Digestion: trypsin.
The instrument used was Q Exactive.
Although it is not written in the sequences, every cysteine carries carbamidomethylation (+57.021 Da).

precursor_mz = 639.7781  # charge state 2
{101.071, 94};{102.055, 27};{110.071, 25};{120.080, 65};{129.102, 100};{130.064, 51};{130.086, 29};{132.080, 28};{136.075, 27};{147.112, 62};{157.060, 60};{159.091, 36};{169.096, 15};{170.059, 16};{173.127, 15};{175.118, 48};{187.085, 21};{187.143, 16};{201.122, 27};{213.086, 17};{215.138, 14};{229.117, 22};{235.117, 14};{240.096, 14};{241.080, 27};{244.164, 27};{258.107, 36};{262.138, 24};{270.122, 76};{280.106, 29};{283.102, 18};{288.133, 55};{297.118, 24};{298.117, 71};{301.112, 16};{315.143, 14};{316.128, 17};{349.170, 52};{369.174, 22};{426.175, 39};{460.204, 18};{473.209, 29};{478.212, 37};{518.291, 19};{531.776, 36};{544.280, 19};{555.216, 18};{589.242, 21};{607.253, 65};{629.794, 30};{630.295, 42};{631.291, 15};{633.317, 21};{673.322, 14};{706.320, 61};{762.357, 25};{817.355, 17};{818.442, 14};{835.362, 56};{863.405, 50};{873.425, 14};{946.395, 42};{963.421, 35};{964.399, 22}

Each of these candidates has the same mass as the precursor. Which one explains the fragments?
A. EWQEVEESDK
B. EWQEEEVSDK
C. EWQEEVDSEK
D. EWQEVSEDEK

Answer: A
The counts of b and y ions that match are 9 for A, 7 for B, 6 for C and 6 for D.

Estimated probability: 0.99
Peak labels:
- 147.11: y1
- 262.14: y2
- 349.17: y3
- 478.21: y4
- 607.25: y5
- 706.32: y6
- 835.36: y7
- 963.42: y8
- 316.13: b2
- 129.10: y1-H2O
- 130.09: y1-NH3
- 460.20: y4-H2O
- 589.24: y5-H2O
- 817.36: y7-H2O
- 946.40: y8-NH3
- 473.21: y8-H2O²⁺
- 298.12: b2-H2O
- 426.18: b3-H2O
- 555.22: b4-H2O
- 102.06: a1
- 288.13: a2
- 101.07: imm. Q
- 159.09: imm. W
Apparently also in the isolation window: QGDITEDETIR (2+), giving y1 175.12, b3 301.11, y4 518.29, y5 633.32, y6 762.36, y7 863.41